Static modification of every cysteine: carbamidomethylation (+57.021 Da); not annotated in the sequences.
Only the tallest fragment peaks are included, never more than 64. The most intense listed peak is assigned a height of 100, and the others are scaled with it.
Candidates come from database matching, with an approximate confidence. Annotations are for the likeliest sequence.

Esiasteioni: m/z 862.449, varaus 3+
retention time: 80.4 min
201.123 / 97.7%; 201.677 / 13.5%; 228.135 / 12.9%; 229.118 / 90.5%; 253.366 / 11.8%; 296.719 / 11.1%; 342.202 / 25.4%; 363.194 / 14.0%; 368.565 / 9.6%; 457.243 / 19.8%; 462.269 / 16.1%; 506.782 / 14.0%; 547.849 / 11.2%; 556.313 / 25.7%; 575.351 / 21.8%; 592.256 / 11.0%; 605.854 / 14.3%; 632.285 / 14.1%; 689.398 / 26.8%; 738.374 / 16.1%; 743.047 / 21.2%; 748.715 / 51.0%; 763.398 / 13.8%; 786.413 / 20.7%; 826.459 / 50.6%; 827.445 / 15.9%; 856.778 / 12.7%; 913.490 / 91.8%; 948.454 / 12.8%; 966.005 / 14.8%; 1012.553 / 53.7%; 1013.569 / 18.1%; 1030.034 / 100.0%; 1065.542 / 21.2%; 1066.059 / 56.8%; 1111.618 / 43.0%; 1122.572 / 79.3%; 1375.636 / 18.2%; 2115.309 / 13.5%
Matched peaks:
363.194  y3
462.269  y4
575.351  y5
689.398  y6
826.459  y7
913.490  y8
457.243  y8^2
1012.553  y9
506.782  y9^2
1111.618  y10
556.313  y10^2
605.854  y11^2
763.398  y14^2
827.445  y15^2
966.005  y17^2
1030.034  y19^2
1065.542  y20^2
1122.572  y21^2
748.715  y21^3
786.413  y22^3
229.118  b2
342.202  b3
1375.636  b13
201.123  a2
856.778  prec-NH3^3
228.135  IN internal
Peptide: DLINAGANYKDAEVVVSHNIVTSR (prob. 99%)
Chemical formula: C111H181N33O38 | Calculated monoisotopic mass: 2584.3245 Da | Share of listed intensity explained: 81% | Bond coverage: 16 of 23 | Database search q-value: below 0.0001 | Species: Bacillus subtilis | Measured neutral mass: 2584.325 Da | Stretches of unproven order: D1-L2, G6-A7, N8-Y9, D11-E13, T22-R24

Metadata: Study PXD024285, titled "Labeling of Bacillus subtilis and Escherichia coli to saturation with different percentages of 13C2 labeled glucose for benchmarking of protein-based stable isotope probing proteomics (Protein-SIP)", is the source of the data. The study covers Escherichia coli and Bacillus subtilis subsp. subtilis 6051-HGW. Sample details: strain: ATCC 6051; material: cells; medium: Bacillus minimal medium with glucose; treatment: glucose-2-13C labeling; dose: 0% 13C2 glucose (natural abundance). The peptides come from proteins digested with trypsin. MS instrument: Q Exactive Plus | fragmentation: HCD.